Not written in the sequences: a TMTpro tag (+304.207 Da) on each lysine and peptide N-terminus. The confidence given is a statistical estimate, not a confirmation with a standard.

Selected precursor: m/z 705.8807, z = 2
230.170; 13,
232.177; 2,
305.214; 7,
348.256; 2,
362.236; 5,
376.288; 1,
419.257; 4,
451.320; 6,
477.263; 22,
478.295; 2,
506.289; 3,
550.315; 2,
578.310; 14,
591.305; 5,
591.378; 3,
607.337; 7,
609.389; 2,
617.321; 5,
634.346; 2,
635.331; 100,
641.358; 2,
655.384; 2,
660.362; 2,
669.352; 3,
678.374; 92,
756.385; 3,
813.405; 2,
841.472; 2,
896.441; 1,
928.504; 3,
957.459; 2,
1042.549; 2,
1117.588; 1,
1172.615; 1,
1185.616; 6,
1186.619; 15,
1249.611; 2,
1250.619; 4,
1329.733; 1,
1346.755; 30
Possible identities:
  NSYSGM(ox)K, 90%
PTMs: oxidation on M6
Error: -0.1 ppm
Share of listed intensity explained: 11%
Backbone bonds with an ion: 6 of 6
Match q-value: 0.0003
Source protein: Coagulation factor V (F5, O88783)
Species: Mus musculus
Neutral mass: 1409.747 Da
Labelled peaks: {"tag ion": 305.214, "y1": 451.320, "b1": 419.257, "b3": 669.352, "b2": 506.289, "y6-CH4SO": 928.504, "y3-CH4SO": 591.378, "b4": 756.385, "a3": 641.358, "b5": 813.405, "y5-CH4SO": 841.472, "a2": 478.295, "b6-CH4SO": 896.441}

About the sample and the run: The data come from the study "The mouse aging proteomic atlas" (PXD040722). Sample organism: Mus musculus. Cleaved with trypsin. Instrument = Orbitrap Fusion Lumos.